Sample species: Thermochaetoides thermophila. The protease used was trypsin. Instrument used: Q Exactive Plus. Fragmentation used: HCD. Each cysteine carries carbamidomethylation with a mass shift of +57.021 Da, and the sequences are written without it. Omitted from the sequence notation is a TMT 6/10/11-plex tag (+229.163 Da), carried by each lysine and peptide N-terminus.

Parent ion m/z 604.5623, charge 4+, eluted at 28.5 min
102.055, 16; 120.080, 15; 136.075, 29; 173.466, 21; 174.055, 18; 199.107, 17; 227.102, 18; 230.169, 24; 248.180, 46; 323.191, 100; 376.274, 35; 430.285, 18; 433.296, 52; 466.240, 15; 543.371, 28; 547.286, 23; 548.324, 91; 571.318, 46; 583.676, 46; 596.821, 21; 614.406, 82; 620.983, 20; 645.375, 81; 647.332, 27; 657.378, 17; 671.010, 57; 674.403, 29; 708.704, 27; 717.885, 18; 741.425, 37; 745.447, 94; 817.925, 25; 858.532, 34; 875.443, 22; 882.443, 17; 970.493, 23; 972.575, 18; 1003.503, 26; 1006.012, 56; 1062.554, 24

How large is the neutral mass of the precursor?
With 1.00728 as the proton mass, (m/z − 1.00728) × 4 = 2414.220 Da.

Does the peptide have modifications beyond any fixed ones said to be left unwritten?
Yes, modified as follows: oxidation on M10 and deamidation on N16.

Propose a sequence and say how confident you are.
TVLAMLNQDM[+15.9949]TGYSPN[+0.9840]GK
Est. probability: 0.99
Runners-up: none

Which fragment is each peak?
323.19 is y4^2, 745.45 is b5, 548.32 is y3, 614.41 is b4, 645.38 is y4, 433.30 is y2, 376.27 is y1, 858.53 is b6, 136.08 is immonium Y, 543.37 is b3, 230.17 is whole tag, 430.29 is b2, 972.58 is b7

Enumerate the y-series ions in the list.
y1, y2, y3 and y4.

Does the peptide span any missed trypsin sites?
None.

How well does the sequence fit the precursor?
The calculated m/z comes out at 604.5630, for an error of -1.1 ppm.

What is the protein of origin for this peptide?
Peptide hydrolase (CTHT_0046490, G0S9N1, Chaetomium thermophilum), residues 261 to 278.